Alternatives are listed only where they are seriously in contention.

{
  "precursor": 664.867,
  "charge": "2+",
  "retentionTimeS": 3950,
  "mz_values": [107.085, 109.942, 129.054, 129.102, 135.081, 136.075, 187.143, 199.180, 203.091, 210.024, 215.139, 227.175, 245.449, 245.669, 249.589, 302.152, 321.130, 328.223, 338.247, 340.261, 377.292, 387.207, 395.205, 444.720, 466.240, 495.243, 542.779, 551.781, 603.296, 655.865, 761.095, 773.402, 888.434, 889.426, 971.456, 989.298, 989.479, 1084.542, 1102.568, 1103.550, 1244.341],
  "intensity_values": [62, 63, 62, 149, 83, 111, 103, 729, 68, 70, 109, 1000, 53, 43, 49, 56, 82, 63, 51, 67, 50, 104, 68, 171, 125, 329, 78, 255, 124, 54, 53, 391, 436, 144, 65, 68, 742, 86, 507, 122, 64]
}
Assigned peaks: 395.205 = y3+, 466.240 = y4+, 603.296 = y5+, 773.402 = y7+, 387.207 = y7++, 888.434 = y8+, 444.720 = y8++, 989.479 = y9+, 495.243 = y9++, 1102.568 = y10+, 551.781 = y10++, 227.175 = b2+, 340.261 = b3+, 971.456 = y9-H2O+, 1084.542 = y10-H2O+, 542.779 = y10-H2O++, 199.180 = a2+, 655.865 = prec-H2O++, 187.143 = IT-CO internal, 215.139 = IT internal, 328.223 = LIT internal, 136.075 = imm(Y)
Rank 1: ILITN[Deamidated]GLHARGY, probability 0.99
Modifications: deamidation on N5; Formula: C60H97N17O17; Monoisotopic mass: 1327.7248 Da; Intensity explained: 80%; Cleavages seen: 7 of 11; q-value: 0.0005; Species: Homo sapiens; Residues whose order the peaks leave open: G6-L7, R10-Y12

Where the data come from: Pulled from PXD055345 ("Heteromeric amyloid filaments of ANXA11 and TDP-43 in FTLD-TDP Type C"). The biological source of the sample is Homo sapiens. Proteins were proteolysed with chymotrypsin. Fragmentation was carried out by HCD, with Q Exactive Plus as the instrument.